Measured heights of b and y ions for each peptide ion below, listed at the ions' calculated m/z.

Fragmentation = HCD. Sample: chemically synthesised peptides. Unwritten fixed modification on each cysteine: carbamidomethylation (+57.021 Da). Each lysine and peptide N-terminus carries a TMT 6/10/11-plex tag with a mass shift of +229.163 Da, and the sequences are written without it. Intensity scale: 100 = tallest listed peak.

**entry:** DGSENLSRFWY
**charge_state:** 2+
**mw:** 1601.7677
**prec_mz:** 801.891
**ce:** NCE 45
345.20	52 (b1)
368.16	7 (y2)
402.22	18 (b2)
489.25	34 (b3)
544.78	13 (b8^2)
618.29	60 (b4)
671.33	3 (y4)
732.34	100 (b5)
758.36	6 (y5)
845.42	17 (b6)
871.45	3 (y6)
932.45	13 (b7)
985.49	9 (y7)
1258.59	15 (y10)
//

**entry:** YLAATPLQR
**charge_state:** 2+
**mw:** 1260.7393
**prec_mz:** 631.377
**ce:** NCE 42
175.12	100 (y1)
303.18	14 (y2)
393.23	84 (b1)
416.26	2 (y3)
506.32	46 (b2)
513.31	27 (y4)
577.35	55 (b3)
614.36	6 (y5)
648.39	52 (b4)
685.40	9 (y6)
749.44	38 (b5)
756.44	16 (y7)
869.52	17 (y8)
959.58	3 (b7)
//

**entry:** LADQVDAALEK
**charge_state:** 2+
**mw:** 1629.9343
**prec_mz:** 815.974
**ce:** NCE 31
343.25	56 (b1)
376.28	67 (y1)
414.29	28 (b2)
505.32	26 (y2)
529.32	100 (b3)
618.40	17 (y3)
657.38	23 (b4)
689.44	13 (y4)
756.45	13 (b5)
760.48	42 (y5)
871.47	29 (b6)
875.50	14 (y6)
942.51	6 (b7)
974.57	3 (y7)
1013.55	6 (b8)
1102.63	9 (y8)
1126.63	2 (b9)
1217.66	2 (y9)
1255.67	2 (b10)
1288.69	2 (y10)
//

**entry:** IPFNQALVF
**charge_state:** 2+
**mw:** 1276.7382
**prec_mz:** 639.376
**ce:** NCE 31
166.09	8 (y1)
265.15	18 (y2)
343.25	39 (b1)
440.31	3 (b2)
587.38	46 (b3)
701.42	39 (b4)
829.48	32 (b5)
900.51	100 (b6)
1013.60	54 (b7)
1112.67	1 (b8)
//

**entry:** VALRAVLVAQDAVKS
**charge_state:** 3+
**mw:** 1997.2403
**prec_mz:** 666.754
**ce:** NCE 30
463.31	29 (y2)
526.36	14 (b8^2)
561.88	14 (b9^2)
562.38	29 (y3)
625.91	29 (b10^2)
633.41	57 (y4)
683.42	100 (b11^2)
718.94	29 (b12^2)
748.44	29 (y5)
//

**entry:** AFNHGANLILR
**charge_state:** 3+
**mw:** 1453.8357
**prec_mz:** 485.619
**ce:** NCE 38
175.12	39 (y1)
288.20	11 (y2)
301.21	25 (b1)
350.19	28 (b4^2)
378.70	33 (b5^2)
401.29	13 (y3)
414.22	9 (b6^2)
447.27	11 (y8^2)
448.28	32 (b2)
471.24	26 (b7^2)
514.37	13 (y4)
527.79	8 (b8^2)
562.32	100 (b3)
628.41	26 (y5)
699.45	21 (y6)
756.47	61 (y7)
893.53	3 (y8)
//

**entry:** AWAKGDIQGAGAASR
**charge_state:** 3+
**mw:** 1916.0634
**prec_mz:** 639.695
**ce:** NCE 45
175.12	100 (y1)
262.15	9 (y2)
301.21	59 (b1)
333.19	6 (y3)
404.23	3 (y4)
458.29	7 (b4^2)
461.25	14 (y5)
486.81	3 (b5^2)
487.29	27 (b2)
532.28	6 (y6)
544.32	93 (b6^2)
558.32	16 (b3)
589.31	22 (y7)
600.86	14 (b7^2)
664.89	13 (b8^2)
693.40	23 (b9^2)
715.90	4 (y13^2)
717.36	14 (y8)
728.92	7 (b10^2)
757.43	14 (b11^2)
830.45	67 (y9)
871.98	4 (b14^2)
945.47	6 (y10)
1002.50	17 (y11)
1087.63	3 (b6)
//

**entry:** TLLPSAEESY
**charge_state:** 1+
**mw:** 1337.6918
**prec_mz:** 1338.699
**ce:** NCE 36
182.08	1 (y1)
269.11	4 (y2)
331.22	52 (b1)
444.30	100 (b2)
557.39	58 (b3)
654.44	2 (b4)
741.47	7 (b5)
782.32	4 (y7)
812.51	4 (b6)
941.55	4 (b7)
1070.59	2 (b8)
1157.63	2 (b9)
//